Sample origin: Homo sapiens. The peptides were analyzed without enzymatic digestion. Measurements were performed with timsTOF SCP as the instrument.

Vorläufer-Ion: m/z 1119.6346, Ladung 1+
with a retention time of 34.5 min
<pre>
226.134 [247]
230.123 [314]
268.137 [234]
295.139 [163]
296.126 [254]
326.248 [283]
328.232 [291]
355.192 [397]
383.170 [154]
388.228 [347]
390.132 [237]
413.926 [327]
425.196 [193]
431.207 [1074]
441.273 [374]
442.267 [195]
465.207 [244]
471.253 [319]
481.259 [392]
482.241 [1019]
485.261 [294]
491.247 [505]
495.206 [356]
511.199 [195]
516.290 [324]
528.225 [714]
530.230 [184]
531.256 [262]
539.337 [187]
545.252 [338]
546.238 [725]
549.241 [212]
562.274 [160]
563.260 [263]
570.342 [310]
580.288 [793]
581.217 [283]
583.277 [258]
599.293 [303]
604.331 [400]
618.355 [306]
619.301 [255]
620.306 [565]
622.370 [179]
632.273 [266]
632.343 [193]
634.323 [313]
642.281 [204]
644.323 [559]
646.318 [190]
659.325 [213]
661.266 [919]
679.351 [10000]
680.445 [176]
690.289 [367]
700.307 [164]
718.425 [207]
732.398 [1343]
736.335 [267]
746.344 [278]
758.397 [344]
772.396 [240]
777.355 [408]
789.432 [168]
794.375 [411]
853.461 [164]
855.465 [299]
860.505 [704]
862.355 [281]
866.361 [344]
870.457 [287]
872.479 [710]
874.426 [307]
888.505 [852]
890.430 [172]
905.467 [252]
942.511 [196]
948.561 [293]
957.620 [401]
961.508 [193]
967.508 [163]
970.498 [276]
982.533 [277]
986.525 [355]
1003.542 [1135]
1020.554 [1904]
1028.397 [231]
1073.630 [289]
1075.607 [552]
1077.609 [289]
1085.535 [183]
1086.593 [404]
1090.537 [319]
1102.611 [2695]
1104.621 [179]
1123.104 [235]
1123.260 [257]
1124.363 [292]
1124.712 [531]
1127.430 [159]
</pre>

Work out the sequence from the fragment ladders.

The precursor at m/z 1119.6346, charge 1+, has a neutral mass of 1118.627 Da.

The y ions, taken from the C-terminus, build up from water plus a proton (19.018):
y? 388.228: +369.210 = an unassigned stretch
y? 516.290: +128.062 = Q
y? 679.351: +163.061 = Y
y? 794.375: +115.024 = D
y? 1020.554: +226.179 = perhaps L/I + L/I
Whole peptide (MH+) minus the last y ion: 99.08 = V

In the b series, reading runs from the N-terminus and begins at a proton (1.007):
b? 326.248: +325.241 = an unassigned stretch
b? 441.273: +115.025 = D
b? 604.331: +163.058 = Y
b? 732.398: +128.067 = Q
b? 888.505: +156.107 = R
The gap from the last b ion to the whole peptide (MH+, less water) is 213.12, which corresponds to maybe G + R, or N + V; order not shown

What the steps support is V{226.179}DYQR{213.12}; they leave the rest open.

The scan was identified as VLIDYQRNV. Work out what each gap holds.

- LI: calculated 226.168, observed 226.179
- NV: calculated 213.111, observed 213.12
Peptide mass: 1118.608 Da (calculated).

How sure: 0.99
Peak labels:
* 326.248 = b3
* 388.228 = y3
* 441.273 = b4
* 516.290 = y4
* 562.274 = internal YQRN
* 563.260 = internal DYQR
* 604.331 = b5
* 679.351 = y5
* 732.398 = b6
* 777.355 = y6-NH3
* 794.375 = y6
* 860.505 = a7
* 870.457 = b7-H2O
* 888.505 = b7
* 890.430 = y7-NH3
* 1003.542 = y8-NH3
* 1020.554 = y8
* 1102.611 = precursor-NH3